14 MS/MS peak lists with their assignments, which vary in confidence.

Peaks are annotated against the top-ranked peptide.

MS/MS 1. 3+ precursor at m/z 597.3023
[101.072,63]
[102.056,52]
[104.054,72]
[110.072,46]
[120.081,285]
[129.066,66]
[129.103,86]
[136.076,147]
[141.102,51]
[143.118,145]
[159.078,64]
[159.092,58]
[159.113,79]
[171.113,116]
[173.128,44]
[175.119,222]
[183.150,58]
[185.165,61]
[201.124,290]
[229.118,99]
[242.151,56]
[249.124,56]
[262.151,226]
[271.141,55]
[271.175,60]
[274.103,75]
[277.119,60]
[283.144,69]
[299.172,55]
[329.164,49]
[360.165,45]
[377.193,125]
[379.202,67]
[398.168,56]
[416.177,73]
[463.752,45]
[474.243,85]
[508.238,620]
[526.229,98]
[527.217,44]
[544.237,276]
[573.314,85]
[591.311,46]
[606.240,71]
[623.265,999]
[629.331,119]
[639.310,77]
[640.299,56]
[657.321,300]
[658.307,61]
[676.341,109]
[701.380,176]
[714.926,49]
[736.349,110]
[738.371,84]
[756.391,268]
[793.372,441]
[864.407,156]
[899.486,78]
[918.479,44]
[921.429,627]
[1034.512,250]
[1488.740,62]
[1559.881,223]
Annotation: 623.27 = y5; 921.43 = y9; 508.24 = y4; 793.37 = y7; 657.32 = b7; 201.12 = internal IN(deam)-CO; 544.24 = b6; 756.39 = b8; 1034.51 = y10; 175.12 = y1; 864.41 = y8; 143.12 = internal IG-CO; 377.19 = y3; 171.11 = internal IG; 736.35 = y6; 229.12 = internal IN(deam); 526.23 = b6-H2O; 639.31 = b7-H2O; 274.10 = b3; 416.18 = b5; 104.05 = immonium M; 606.24 = y5-NH3; 129.07 = internal GA; 159.08 = b2; 101.07 = immonium Q; 398.17 = b5-H2O; 242.15 = internal QI; 640.30 = b7-NH3; 271.14 = internal AAQ; 299.17 = internal IGAG
ID: TGDAAQIVIGAGIN(deam)MAMR
Confidence in the match: near certain, 99%
Modifications: deamidation on N14
Error: -0.7 ppm
Neutral mass: 1788.885 Da
Stretches of unproven order: T1-G2, A16-M17

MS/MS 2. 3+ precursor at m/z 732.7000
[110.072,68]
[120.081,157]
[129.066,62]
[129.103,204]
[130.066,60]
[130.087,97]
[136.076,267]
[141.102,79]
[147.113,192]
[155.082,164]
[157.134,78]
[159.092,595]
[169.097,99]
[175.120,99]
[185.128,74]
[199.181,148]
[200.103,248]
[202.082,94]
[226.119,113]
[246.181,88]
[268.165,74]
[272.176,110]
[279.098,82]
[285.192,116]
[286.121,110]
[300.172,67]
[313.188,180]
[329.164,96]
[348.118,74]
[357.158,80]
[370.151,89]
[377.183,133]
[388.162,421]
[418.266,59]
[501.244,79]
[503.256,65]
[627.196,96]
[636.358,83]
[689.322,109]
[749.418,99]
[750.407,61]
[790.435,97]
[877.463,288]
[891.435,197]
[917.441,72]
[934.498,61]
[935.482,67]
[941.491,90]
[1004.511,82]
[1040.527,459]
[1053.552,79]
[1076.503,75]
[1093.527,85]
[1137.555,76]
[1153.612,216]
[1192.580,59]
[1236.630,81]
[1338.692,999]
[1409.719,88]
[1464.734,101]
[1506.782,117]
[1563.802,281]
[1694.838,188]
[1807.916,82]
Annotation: 1338.69 = y12; 159.09 = immonium W; 388.16 = b3; 1563.80 = y15; 129.10 = y1-H2O; 147.11 = y1; 1694.84 = y16; 1506.78 = y14; 226.12 = internal GPA; 286.12 = internal MGP; 130.09 = y1-NH3; 202.08 = b2; 370.15 = b3-H2O; 1409.72 = y13; 246.18 = y2; 1807.92 = y17; 357.16 = internal MGPA; 501.24 = b4; 1053.55 = y9; 110.07 = immonium H
ID: NSWLMGPAPSTAEEHELVVK with an M+1 precursor
Confidence in the match: near certain, 99%
Modifications: none
Neutral mass: 2195.078 Da (M+1 peak)
Stretches of unproven order: N1-S2, P9-T11, A12-V18

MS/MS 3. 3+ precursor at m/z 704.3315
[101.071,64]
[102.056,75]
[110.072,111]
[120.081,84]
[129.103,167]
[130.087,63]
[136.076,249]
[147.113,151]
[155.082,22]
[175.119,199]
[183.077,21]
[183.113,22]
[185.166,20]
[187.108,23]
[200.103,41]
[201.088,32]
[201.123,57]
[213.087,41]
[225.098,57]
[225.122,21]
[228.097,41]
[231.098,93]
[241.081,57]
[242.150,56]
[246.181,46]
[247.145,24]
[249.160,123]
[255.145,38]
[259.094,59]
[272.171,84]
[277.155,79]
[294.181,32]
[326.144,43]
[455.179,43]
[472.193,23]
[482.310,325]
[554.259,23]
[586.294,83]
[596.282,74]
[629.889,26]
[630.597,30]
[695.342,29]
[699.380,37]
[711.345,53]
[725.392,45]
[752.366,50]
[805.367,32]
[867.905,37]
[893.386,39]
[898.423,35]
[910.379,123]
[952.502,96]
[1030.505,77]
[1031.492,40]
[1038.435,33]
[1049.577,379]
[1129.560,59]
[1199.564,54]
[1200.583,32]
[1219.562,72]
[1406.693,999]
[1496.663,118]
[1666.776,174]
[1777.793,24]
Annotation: 482.31 = y4; 175.12 = y1; 110.07 = immonium H; 231.10 = a2; 272.17 = y2; 102.06 = a1; 259.09 = b2; 241.08 = b2-H2O; 1199.56 = y10; 725.39 = y6; 455.18 = b4-H2O; 326.14 = internal SHT; 893.39 = b8-H2O; 255.15 = y2-NH3; 867.91 = y15-H2O 2+
ID: EEVDISHTPETM(ox)NEPLPR with an M+1 precursor
Confidence in the match: very likely, 90%
Modifications: oxidation on M12
Neutral mass: 2109.973 Da (M+1 peak)
Stretches of unproven order: V3-T8, P9-M12, N13-E14, P15-L16

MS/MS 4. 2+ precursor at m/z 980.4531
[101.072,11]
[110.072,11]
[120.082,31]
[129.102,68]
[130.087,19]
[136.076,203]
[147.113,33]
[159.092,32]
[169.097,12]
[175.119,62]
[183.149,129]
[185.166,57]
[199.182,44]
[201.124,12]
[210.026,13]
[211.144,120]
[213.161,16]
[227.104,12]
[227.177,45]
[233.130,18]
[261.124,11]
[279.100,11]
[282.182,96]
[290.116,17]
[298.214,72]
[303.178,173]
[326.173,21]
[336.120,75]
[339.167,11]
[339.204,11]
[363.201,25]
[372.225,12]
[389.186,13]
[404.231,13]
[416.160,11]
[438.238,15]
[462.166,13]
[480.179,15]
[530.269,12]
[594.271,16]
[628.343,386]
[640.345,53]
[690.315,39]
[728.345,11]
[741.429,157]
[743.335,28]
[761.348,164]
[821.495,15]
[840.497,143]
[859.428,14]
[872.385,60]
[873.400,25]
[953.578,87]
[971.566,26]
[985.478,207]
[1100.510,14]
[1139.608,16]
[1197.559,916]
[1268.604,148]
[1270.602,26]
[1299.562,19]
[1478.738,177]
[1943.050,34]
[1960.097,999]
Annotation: 1197.56 = y11; 985.48 = y9; 136.08 = immonium Y; 1478.74 = y14; 761.35 = b8; 1268.60 = y12; 183.15 = internal PL-CO; 211.14 = internal PL; 282.18 = internal PLA; 336.12 = internal YGD; 175.12 = y1; 872.39 = y8; 690.32 = b7; 120.08 = immonium F; 743.34 = b8-H2O; 363.20 = y3; 326.17 = internal DPL; 290.12 = b3-H2O; 480.18 = b5; 1100.51 = y10; 462.17 = b5-H2O; 169.10 = internal AP; 728.35 = y6
ID: GSYGDPLAPDLGSSMFSTR with an M+2 precursor
Confidence in the match: near certain, 99%
Modifications: none
Neutral mass: 1958.892 Da (M+2 peak)
Stretches of unproven order: G1-D5, P6-L7, G12-S13, S14-F16, S17-T18

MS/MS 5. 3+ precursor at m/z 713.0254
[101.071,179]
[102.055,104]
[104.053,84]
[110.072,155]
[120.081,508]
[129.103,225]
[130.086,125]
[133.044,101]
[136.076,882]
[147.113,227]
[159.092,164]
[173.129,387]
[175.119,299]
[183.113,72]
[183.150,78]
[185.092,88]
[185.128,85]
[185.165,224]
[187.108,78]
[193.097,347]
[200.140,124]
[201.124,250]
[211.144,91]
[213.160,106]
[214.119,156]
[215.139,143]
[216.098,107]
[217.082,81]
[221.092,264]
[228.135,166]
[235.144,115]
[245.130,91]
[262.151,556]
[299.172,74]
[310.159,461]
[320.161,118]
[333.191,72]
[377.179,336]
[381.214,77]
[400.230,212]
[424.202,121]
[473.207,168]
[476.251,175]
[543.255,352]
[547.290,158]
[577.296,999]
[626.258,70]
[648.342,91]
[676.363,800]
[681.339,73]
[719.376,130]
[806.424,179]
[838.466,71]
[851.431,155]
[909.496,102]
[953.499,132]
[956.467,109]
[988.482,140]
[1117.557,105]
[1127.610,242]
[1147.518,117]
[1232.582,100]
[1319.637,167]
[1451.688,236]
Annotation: 577.30 = y5; 136.08 = immonium Y; 676.36 = y6; 262.15 = y2; 173.13 = internal SL-CO; 193.10 = a2; 377.18 = y3; 175.12 = y1; 221.09 = b2; 201.12 = internal SL; 476.25 = y4; 1319.64 = y10; 228.14 = internal NL; 547.29 = b5; 214.12 = internal VN; 200.14 = internal NL-CO; 320.16 = b3; 1117.56 = y8; 1232.58 = y9; 185.13 = internal LA; 299.17 = internal NLA; 183.11 = internal SL-H2O
ID: GYVNLASLSDSK(bio)VTVDSR
Confidence in the match: very likely, 90%
Modifications: biotinylation on K12
Error: +1.1 ppm
Neutral mass: 2136.054 Da
Stretches of unproven order: G1-Y2, N4-L5, A6-L8, S11-K12

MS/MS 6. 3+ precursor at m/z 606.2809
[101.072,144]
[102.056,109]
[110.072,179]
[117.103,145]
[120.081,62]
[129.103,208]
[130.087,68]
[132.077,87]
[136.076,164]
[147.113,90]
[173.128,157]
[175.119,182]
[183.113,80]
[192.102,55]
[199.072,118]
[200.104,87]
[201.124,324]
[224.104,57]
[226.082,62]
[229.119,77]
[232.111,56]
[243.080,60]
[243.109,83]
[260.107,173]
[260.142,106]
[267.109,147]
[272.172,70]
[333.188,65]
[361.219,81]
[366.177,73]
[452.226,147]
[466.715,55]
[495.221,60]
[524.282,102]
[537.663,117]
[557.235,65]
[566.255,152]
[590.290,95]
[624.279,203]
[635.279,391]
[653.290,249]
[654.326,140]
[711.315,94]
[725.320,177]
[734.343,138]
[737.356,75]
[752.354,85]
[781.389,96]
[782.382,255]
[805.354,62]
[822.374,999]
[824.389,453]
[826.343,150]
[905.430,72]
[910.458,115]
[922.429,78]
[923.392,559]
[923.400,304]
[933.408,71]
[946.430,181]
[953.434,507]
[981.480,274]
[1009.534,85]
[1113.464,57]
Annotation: 822.37 = y7; 635.28 = b6-H2O; 653.29 = b6; 624.28 = y5; 175.12 = y1; 110.07 = immonium H; 725.32 = y6; 136.08 = immonium Y; 566.26 = b5; 267.11 = b2; 452.23 = y3; 101.07 = immonium Q; 734.34 = b7-H2O; 102.06 = immonium E; 752.35 = b7; 366.18 = b3; 933.41 = y8-NH3; 805.35 = y7-NH3; 495.22 = b4; 466.72 = y8-H2O 2+
ID: HEVEASVNQPTGDNYR with an M+1 precursor
Confidence in the match: near certain, 99%
Modifications: none
Neutral mass: 1815.821 Da (M+1 peak)
Stretches of unproven order: H1-E2, N8-Q9, G12-D13, N14-Y15

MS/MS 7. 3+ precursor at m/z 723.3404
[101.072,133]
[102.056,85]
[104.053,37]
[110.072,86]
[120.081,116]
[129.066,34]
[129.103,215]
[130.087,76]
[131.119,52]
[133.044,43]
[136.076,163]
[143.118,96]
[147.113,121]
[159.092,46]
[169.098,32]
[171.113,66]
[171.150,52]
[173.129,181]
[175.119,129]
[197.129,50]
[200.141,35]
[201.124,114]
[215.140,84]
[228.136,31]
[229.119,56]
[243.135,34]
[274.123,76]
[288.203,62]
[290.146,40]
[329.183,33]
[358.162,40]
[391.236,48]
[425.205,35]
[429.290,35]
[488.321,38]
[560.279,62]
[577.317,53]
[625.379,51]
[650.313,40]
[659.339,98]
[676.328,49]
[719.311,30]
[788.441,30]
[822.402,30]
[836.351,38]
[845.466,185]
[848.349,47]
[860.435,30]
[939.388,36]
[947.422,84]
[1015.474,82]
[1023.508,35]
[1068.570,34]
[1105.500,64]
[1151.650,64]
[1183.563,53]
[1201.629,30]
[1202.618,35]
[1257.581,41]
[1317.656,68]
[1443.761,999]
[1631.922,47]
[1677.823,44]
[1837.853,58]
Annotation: 845.47 = y7; 173.13 = a2; 136.08 = immonium Y; 101.07 = immonium Q; 175.12 = y1; 201.12 = b2; 659.34 = y12 2+; 110.07 = immonium H; 1317.66 = y12; 288.20 = y2; 1837.85 = y16; 625.38 = y5; 1677.82 = y15; 133.04 = immonium C(cam); 488.32 = y4; 1202.62 = y11; 329.18 = b3; 788.44 = y6
ID: SLQC(cam)C(cam)SLN(deam)GNSVGYHTVLR with an M+2 precursor
Confidence in the match: very likely, 85%
Modifications: carbamidomethylation on C4, carbamidomethylation on C5 and deamidation on N8
Neutral mass: 2166.999 Da (M+2 peak)
Stretches of unproven order: S1-L2, C5-L7, G9-V12, T16-V17

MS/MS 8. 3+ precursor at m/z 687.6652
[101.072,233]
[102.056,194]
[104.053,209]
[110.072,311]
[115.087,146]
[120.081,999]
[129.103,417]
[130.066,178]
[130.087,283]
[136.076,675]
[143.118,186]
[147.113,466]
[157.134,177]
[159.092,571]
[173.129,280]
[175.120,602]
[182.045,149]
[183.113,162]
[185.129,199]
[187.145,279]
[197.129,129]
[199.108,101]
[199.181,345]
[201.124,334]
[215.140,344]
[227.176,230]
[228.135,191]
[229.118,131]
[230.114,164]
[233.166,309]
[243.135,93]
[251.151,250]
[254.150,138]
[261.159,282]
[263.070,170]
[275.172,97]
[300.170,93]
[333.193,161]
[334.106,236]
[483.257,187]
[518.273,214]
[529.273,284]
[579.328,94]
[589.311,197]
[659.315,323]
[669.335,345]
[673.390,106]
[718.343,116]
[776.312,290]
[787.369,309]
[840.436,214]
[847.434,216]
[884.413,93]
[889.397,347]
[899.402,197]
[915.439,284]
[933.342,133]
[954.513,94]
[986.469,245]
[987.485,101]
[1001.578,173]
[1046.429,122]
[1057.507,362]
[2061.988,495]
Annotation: 120.08 = immonium F; 136.08 = immonium Y; 175.12 = y1; 1057.51 = y9; 889.40 = b8; 659.32 = y5; 787.37 = y6; 776.31 = b7; 915.44 = y7; 986.47 = y8; 334.11 = b3; 101.07 = immonium Q; 104.05 = immonium M; 102.06 = immonium E; 263.07 = b2
ID: DM(ox)AIAEELLAAQQSYFSR with an M+2 precursor
Confidence in the match: near certain, 99%
Modifications: oxidation on M2
Neutral mass: 2059.974 Da (M+2 peak)
Stretches of unproven order: D1-M2, I4-E7, S14-S17

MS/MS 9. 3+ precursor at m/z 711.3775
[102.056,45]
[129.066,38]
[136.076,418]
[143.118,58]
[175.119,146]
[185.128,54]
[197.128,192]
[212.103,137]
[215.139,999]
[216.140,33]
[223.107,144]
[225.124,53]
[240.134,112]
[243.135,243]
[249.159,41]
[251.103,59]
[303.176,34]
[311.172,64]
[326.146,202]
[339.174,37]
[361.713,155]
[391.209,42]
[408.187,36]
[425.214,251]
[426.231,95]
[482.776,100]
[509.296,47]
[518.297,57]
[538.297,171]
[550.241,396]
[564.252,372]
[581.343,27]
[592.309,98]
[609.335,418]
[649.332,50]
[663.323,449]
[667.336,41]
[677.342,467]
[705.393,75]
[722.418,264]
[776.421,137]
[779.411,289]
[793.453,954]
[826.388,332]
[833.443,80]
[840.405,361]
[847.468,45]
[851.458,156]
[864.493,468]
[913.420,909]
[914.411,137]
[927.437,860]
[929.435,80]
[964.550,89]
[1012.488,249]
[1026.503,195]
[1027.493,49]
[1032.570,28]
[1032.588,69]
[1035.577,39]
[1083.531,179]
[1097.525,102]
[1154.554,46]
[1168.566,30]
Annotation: 215.14 = a2; 927.44 = y7; 677.34 = y5; 609.34 = internal PNNVLA; 136.08 = immonium Y; 564.25 = y4; 840.41 = y6; 425.21 = internal PNNV; 243.14 = b2; 326.15 = internal PNN; 1026.50 = y8; 538.30 = internal PNNVL; 851.46 = b8; 175.12 = y1; 1097.53 = y9; 964.55 = b9; 833.44 = b8-H2O; 225.12 = b2-H2O; 649.33 = b6-H2O; 102.06 = a1; 667.34 = b6; 1035.58 = b10; 339.17 = y5 2+; 303.18 = y2; 216.14 = a2 isotope; 1168.57 = y10
ID: EIPNNVLALAAVSYLC(pam)SQR
Confidence in the match: likely, 75%
Neutral mass: 2131.111 Da

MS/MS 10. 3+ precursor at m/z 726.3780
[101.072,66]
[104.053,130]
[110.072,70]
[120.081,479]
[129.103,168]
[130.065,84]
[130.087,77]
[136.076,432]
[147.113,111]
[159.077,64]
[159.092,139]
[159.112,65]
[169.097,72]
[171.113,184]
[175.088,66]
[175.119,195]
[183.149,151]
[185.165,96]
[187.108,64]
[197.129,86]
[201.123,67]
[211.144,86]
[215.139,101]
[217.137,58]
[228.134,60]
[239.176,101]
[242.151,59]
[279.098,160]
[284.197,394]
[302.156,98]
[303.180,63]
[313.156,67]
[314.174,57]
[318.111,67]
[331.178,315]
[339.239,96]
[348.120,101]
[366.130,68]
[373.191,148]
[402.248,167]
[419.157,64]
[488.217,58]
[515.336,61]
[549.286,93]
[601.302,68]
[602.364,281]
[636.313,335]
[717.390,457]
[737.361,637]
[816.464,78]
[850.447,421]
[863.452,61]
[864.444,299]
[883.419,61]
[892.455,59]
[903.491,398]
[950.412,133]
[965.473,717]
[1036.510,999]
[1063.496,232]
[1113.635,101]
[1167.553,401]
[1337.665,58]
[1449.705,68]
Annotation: 120.08 = immonium F; 717.39 = y7; 903.49 = y9; 284.20 = internal IVA; 602.36 = y6; 1063.50 = b9; 175.12 = y1; 402.25 = y4; 950.41 = b8; 1113.64 = y11; 816.46 = y8; 159.08 = b2; 303.18 = y3; 515.34 = y5; 228.13 = internal VAG
ID: TGFEEEKELPISVDSIVAGR with an M+1 precursor
Confidence in the match: near certain, 99%
Modifications: none
Neutral mass: 2176.112 Da (M+1 peak)
Stretches of unproven order: T1-G2, F3-E8, P10-I11, A18-G19

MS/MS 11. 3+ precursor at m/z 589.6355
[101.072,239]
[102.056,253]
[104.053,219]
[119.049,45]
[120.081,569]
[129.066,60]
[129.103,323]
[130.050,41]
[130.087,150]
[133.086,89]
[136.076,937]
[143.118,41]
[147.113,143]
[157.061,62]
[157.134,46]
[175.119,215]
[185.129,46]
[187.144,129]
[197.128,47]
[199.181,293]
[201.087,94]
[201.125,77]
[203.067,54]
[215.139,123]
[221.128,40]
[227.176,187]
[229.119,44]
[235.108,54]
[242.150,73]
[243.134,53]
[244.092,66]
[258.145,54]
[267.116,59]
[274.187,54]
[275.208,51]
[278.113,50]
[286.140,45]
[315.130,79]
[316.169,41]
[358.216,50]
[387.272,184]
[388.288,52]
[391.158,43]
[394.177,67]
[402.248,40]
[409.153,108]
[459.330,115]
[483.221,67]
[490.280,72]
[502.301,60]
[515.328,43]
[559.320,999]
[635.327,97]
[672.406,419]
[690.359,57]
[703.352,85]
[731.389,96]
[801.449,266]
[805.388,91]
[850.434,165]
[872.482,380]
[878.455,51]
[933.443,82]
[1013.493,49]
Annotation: 559.32 = y5; 136.08 = immonium Y; 672.41 = y6; 872.48 = y8; 199.18 = a2; 801.45 = y7; 102.06 = immonium E; 101.07 = immonium Q; 104.05 = immonium M; 175.12 = y1; 227.18 = b2; 387.27 = y3; 215.14 = internal EI-CO; 409.15 = internal MYN; 635.33 = b5; 201.09 = internal AE; 201.13 = internal DI-CO; 502.30 = y4; 274.19 = y2; 243.13 = internal EI; 358.22 = b3; 278.11 = internal YN; 286.14 = internal IGD; 229.12 = internal DI
ID: LLMYNMQAEIGDIVR with an M+1 precursor
Confidence in the match: very likely, 90%
Modifications: none
Neutral mass: 1765.885 Da (M+1 peak)
Stretches of unproven order: Y4-N5, M6-Q7

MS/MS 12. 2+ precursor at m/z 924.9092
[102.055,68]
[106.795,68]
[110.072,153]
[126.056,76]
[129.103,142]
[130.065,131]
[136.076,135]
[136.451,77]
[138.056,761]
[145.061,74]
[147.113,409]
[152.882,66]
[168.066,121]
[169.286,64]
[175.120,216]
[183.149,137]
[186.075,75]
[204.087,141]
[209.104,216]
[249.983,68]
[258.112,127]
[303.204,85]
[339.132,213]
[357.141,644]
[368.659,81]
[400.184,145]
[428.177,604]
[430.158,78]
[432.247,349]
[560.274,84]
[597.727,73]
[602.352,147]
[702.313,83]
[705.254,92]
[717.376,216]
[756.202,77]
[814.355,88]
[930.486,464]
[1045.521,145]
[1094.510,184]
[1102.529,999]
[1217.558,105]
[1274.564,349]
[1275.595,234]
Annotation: 1102.53 = y12; 357.14 = b4-H2O; 428.18 = b5-H2O; 930.49 = y10; 147.11 = y1; 1274.56 = y14; 432.25 = y4; 717.38 = y7; 602.35 = y6; 1045.52 = y11; 129.10 = y1-H2O; 1217.56 = y13; 303.20 = y3; 702.31 = y15 2+; 145.06 = internal SG; 102.06 = a1
ID: ETSGAEGDGN(deam)GGVDAVEGVK
Confidence in the match: near certain, 99%
Modifications: deamidation on N10
Error: +0.9 ppm
Neutral mass: 1847.804 Da
Stretches of unproven order: E1-A5, G11-V13, A15-V16, G18-V19

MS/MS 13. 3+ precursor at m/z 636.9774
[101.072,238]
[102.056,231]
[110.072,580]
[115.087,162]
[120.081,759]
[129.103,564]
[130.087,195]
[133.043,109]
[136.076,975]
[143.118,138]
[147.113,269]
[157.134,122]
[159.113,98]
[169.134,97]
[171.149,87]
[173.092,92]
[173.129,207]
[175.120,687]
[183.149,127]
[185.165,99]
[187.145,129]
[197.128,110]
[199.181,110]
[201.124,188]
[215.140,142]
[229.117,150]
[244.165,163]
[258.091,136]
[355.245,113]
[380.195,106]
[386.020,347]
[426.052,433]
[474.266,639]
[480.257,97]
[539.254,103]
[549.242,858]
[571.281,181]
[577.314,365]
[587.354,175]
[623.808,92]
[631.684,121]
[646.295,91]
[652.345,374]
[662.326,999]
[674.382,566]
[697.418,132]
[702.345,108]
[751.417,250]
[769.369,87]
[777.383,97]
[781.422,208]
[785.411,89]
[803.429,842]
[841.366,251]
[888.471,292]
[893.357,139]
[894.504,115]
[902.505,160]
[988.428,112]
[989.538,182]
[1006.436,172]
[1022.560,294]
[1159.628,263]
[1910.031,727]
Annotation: 662.33 = b5; 136.08 = immonium Y; 549.24 = b4; 803.43 = y7; 175.12 = y1; 474.27 = y4; 674.38 = y6; 102.06 = immonium E; 989.54 = y9; 587.35 = y5; 1006.44 = b8; 902.51 = y8; 988.43 = b8-H2O; 133.04 = immonium C(cam); 380.20 = b6 2+; 623.81 = y11 2+; 785.41 = y7-H2O
ID: YRNDIPC(cam)SVESIGLER with an M+1 precursor
Confidence in the match: very likely, 90%
Modifications: carbamidomethylation on C7
Neutral mass: 1907.910 Da (M+1 peak)
Stretches of unproven order: Y1-D4, G13-E15

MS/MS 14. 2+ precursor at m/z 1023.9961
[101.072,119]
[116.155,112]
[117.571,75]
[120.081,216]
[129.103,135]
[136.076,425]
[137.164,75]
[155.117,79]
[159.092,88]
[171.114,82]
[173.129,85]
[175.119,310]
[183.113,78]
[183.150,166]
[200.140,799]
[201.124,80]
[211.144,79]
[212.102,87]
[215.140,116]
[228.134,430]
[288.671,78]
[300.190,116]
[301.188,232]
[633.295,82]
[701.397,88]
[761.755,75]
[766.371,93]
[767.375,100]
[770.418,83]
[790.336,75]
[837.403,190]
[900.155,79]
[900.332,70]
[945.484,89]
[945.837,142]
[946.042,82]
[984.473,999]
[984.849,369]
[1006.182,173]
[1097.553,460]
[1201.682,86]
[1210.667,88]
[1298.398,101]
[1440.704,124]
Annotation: 984.47 = y8; 200.14 = a2; 1097.55 = y9; 228.13 = b2; 136.08 = immonium Y; 175.12 = y1; 301.19 = a3; 120.08 = immonium F; 837.40 = y7; 215.14 = internal IT; 767.38 = y6 isotope; 766.37 = y6; 1210.67 = y10
ID: NITDYNDLIFASFDEIR with an M+1 precursor
Confidence in the match: likely, 75%
Next best: NITDYN(deam)DLIFASFDEIR [long shot, 10%]
Either deamidation, or the instrument picked a heavier isotope.
Neutral mass: 2045.978 Da (M+1 peak)

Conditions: Source organism: Trypanosoma brucei. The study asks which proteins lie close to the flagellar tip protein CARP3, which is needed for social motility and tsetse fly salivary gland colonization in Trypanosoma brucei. Cleaved with trypsin. Instrument: Q Exactive. Fragment peaks have been charge-reduced to 1+ wherever their charge could be determined.